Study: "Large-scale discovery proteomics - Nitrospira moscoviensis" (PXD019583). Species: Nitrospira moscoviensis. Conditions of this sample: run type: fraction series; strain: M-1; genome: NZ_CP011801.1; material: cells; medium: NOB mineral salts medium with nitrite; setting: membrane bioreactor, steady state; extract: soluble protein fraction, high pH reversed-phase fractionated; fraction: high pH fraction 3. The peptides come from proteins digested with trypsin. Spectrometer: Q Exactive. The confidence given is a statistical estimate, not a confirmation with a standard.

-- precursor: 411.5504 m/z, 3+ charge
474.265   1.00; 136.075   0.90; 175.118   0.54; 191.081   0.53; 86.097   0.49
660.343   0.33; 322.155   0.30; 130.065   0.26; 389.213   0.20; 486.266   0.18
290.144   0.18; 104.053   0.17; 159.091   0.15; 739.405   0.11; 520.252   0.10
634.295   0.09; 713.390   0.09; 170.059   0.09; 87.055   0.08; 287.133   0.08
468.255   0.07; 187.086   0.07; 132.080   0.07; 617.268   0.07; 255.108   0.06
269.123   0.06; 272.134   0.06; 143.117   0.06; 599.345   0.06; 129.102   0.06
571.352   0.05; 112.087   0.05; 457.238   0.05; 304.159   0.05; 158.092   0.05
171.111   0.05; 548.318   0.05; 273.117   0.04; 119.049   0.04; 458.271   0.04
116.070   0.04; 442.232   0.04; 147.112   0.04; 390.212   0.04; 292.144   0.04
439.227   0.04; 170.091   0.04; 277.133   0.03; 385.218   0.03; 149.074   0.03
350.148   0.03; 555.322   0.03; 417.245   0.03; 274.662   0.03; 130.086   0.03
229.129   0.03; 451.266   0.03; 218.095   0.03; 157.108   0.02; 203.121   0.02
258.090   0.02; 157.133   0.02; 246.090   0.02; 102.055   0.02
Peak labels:
imm(L/I)	86.10
imm(N)	87.06
imm(M)	104.05
imm(R-NH3)	112.09
y(1)-H2O	157.11
y(1)-NH3	158.09
y(1)	175.12
b(2)-NH3	255.11
b(2)	272.13
y(2)-NH3	273.12
y(2)	290.14
b(3)	385.22
y(3)	389.21
a(4)	458.27
b(4)-H2O	468.26
b(4)	486.27
y(4)	520.25
a(5)	571.35
b(5)	599.35
y(5)-NH3	617.27
y(5)	634.30
b(6)	713.39
Candidate: DRLTINMVDR, 0.99
PTMs: none
Formula: C50H89N17O17S
Calculated mass: 1231.6343 Da
Error: -4.0 ppm
Bond coverage: 8 of 9